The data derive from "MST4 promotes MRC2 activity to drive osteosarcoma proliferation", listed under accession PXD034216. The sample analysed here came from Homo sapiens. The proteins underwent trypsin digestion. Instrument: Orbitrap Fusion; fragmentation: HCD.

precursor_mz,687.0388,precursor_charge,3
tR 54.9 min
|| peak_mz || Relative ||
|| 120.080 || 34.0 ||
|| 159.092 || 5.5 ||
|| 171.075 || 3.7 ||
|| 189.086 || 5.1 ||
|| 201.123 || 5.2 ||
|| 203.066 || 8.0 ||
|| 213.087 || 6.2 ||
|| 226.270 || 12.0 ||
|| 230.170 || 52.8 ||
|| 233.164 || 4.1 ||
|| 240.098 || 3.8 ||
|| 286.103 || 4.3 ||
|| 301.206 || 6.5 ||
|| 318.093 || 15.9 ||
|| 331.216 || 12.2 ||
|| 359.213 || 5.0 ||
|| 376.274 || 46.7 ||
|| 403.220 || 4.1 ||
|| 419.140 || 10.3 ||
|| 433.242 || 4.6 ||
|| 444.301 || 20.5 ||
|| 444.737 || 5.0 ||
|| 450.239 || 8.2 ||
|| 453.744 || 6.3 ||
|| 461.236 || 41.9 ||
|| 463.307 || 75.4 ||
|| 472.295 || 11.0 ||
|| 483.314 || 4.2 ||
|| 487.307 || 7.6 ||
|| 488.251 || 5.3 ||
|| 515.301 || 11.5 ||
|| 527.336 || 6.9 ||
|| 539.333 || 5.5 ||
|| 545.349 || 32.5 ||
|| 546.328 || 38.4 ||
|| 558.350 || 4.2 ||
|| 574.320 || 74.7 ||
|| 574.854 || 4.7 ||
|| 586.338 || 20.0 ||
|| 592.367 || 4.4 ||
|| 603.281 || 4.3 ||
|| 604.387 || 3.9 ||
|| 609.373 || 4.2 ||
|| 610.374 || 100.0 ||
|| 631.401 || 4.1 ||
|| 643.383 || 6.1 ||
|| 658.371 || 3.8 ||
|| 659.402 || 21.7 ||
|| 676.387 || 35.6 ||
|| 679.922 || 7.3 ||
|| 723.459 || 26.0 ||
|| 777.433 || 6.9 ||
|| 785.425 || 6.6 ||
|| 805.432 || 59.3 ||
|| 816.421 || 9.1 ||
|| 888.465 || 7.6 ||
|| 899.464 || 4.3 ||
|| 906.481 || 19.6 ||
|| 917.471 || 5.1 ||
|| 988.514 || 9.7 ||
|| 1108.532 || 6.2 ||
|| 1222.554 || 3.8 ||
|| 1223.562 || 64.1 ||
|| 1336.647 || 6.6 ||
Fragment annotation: y(1) +K(tmt) = 376.274 | y(2) +S = 463.307 | y(3) +F = 610.374 | y(4) +L = 723.459 | b(1) +(tmt)-T = 331.216 | b(2) +I = 444.301 | b(3) +T = 545.349 | b(4) +M = 676.387 | b(5) +E = 805.432 | b(6) +T = 906.481 | b(8) +SD = 1108.532 | b(9) +D = 1223.562 | b(10) +L = 1336.647 | y(3)-H2O = 592.367 | b(3)-H2O = 527.336 | b(6)-H2O = 888.465 | a(5) = 777.433 | internal TS-H2O = 171.075 | internal TS = 189.086 | internal SD = 203.066 | internal SDD = 318.093 | internal TSDD = 419.140 | F immonium = 120.080 | cleaved tag = 230.170
Possible sequences:
#1 (tmt)-TITMETSDDLLFSK(tmt) (prob. 99%)
Bonds covered: 12 of 13 | Protein: DnaJ homolog subfamily C member 13 (DNAJC13, O75165) | Species: Homo sapiens